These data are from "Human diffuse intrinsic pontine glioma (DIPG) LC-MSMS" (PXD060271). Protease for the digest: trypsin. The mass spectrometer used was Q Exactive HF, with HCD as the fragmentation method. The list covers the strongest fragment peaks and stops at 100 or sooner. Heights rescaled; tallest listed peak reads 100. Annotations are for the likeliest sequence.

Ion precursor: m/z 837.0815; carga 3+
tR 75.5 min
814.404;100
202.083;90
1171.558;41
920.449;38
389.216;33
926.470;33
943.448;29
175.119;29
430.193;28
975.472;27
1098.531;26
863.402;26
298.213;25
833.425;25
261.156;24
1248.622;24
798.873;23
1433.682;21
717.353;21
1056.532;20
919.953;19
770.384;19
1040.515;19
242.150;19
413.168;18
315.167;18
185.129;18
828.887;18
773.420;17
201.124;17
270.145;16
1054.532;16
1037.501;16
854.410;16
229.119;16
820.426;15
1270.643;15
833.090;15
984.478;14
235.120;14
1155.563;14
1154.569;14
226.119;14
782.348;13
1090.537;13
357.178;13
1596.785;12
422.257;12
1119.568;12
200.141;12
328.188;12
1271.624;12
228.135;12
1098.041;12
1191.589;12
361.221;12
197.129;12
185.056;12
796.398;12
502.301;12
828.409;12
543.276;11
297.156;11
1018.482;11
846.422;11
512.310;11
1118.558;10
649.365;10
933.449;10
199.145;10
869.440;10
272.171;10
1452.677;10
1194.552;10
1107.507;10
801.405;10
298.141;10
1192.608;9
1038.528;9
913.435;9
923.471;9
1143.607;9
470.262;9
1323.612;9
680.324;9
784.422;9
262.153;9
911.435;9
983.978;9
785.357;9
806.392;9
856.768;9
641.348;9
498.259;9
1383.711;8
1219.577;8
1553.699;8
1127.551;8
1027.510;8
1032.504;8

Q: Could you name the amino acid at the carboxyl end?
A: Residue: lysine (K).

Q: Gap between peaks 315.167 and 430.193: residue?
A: A gap of 115.026 fits aspartate (D), residue mass 115.027.

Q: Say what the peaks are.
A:
261.156	y2
389.216	y4
502.301	y5
649.365	y6
869.440	y8
926.470	y9
1054.532	y10
1191.589	y11
1248.622	y12
1433.682	y14
717.353	y14^2+
1596.785	y15
798.873	y15^2+
863.402	y16^2+
919.953	y17^2+
983.978	y18^2+
1040.515	y19^2+
1098.041	y20^2+
1154.569	y21^2+
202.083	b2
315.167	b3
430.193	b4
543.276	b5
784.422	b7
1037.501	y10-NH3
680.324	y13-NH3^2+
854.410	y16-H2O^2+
911.435	y17-NH3^2+
975.472	y18-NH3^2+
185.056	b2-NH3
297.156	b3-H2O
298.141	b3-NH3
413.168	b4-NH3
242.150	int(LGA)
357.178	int(DLQ)
470.262	int(LDLQ)
920.449	y17^2+ iso1
984.478	y18^2+ iso1

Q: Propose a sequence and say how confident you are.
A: SNLDLQLEYGQGHQGGYFLGANK
Chance of being right: 99%

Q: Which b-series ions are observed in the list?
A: b2, b3, b4, b5 and b7.